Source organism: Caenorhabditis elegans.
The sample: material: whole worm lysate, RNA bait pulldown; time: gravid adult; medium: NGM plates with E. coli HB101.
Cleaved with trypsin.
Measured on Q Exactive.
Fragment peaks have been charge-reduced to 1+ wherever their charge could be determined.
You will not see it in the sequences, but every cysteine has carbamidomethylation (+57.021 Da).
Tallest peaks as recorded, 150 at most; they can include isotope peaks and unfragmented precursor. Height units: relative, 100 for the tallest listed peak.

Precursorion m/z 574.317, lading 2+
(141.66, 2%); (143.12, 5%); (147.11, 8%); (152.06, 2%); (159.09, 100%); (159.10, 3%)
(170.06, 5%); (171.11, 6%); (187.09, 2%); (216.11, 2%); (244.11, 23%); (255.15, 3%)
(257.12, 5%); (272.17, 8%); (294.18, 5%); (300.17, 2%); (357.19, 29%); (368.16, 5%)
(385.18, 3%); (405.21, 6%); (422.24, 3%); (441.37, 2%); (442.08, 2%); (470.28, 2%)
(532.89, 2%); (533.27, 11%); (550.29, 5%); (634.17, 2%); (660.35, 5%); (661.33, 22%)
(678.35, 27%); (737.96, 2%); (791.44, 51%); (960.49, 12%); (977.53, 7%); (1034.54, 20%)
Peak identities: 147.11 y1, 294.18 y2, 422.24 y3, 550.29 y4, 678.35 y5, 791.44 y6, 977.53 y7, 1034.54 y8, 171.11 b2, 357.19 b3, 470.28 b4, 405.21 y3-NH3, 533.27 y4-NH3, 661.33 y5-NH3, 960.49 y7-NH3, 143.12 a2, 216.11 int(GW-CO), 244.11 int(GW), 257.12 int(QQ), 272.17 int(WL-CO), 300.17 int(WL), 385.18 int(QQQ), 159.09 W immonium
Sequence: LGWLQQQFK
Assignment confidence: 0.99
Modified residues: none
Calculated mass: 1146.6186 Da
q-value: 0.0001
Protein match: Transcription termination factor 3, mitochondrial (C50F4.12, Q18746)
Protein positions: 263-271
Organism: Caenorhabditis elegans
Residues the ladder does not order: none